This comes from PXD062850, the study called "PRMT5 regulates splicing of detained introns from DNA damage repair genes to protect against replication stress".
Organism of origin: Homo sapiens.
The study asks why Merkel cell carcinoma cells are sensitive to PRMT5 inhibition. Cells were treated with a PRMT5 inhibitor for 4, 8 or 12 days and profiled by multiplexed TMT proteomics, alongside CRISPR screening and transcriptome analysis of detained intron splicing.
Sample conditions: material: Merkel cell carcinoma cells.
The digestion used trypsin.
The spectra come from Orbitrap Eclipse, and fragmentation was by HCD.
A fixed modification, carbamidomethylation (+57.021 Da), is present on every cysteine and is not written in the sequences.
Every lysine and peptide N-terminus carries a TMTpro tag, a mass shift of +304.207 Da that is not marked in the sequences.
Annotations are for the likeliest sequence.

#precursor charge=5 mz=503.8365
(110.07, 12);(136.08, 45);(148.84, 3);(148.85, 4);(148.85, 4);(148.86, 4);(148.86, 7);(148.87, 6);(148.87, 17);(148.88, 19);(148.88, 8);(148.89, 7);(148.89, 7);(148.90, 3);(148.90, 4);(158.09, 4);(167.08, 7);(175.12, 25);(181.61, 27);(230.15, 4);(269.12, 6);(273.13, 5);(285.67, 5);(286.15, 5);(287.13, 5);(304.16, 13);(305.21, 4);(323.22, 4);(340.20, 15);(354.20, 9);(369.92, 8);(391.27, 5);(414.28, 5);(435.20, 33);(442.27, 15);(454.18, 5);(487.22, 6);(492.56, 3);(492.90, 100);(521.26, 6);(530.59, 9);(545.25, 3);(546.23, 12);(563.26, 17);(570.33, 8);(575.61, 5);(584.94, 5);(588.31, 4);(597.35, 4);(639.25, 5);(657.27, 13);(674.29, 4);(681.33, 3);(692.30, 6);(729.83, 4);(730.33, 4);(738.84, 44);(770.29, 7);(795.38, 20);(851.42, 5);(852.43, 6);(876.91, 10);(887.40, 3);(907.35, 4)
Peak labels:
y1 +R 175.12
y2 +E 304.16
y3 +M 435.20
y4 +Q 563.26
y5 +E 692.30
b1 +H 442.27
b2 +Q 570.33
b2^2 285.67
b3^2 +H 354.20
b8^2 681.33
b9^2 +D 738.84
b9^3 492.90
b10^2 +L 795.38
b10^3 530.59
b11^2 +Y 876.91
b11^3 584.94
y1-17 158.09
y2-18 286.15
y2-17 287.13
y4-18 545.25
y4-17 546.23
y4-18^2 273.13
y5-18 674.29
b9-18^2 729.83
b9-17^2 730.33
a1 414.28
imm(H) 110.07
imm(Y) 136.08
cleaved tag 305.21
Suggested sequence: HQHMHDRDDLYAEQMER
P(correct): 99%
Theoretical neutral mass: 2514.1453 Da
Precursor error: +0.3 ppm
Matched intensity: 64%
Bonds covered: 12 of 16
Source protein: FACT complex subunit SPT16 (SUPT16H, Q9Y5B9)
Residues: 754-770
Neutral mass: 2514.146 Da
Order not fixed by the main ion series: M4-D8